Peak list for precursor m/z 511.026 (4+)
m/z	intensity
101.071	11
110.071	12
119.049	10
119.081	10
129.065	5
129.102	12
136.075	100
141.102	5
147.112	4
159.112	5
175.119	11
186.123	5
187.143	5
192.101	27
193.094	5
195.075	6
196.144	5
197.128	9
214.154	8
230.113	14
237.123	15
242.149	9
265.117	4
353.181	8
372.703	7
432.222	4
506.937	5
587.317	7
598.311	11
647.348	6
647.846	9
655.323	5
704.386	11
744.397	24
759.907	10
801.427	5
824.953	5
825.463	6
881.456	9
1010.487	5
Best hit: YTQLQLVK(cam)EHPSKQER (0.65); YTQLQLVKE(cam)HPSKQER (0.10)
Too few site-determining ions to place the modification firmly.
Interpreted peaks for the leading candidate: immonium Q = 101.07; immonium H = 110.07; immonium Y = 136.08; y1 = 175.12; internal-QL-CO = 214.15; internal-TQ = 230.11; a2 = 237.12; internal-QL = 242.15; b2 = 265.12; y6++ = 372.70; y3 = 432.22; y9++ = 598.31; y5 = 647.35; y10++ = 647.85; y11++ = 704.39; y6 = 744.40; y12-NH3++ = 759.91; y13++ = 824.95; y7 = 881.46

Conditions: The sample is from Mus musculus. Cleaved with trypsin. MS/MS on Q Exactive HF, fragmentation by HCD.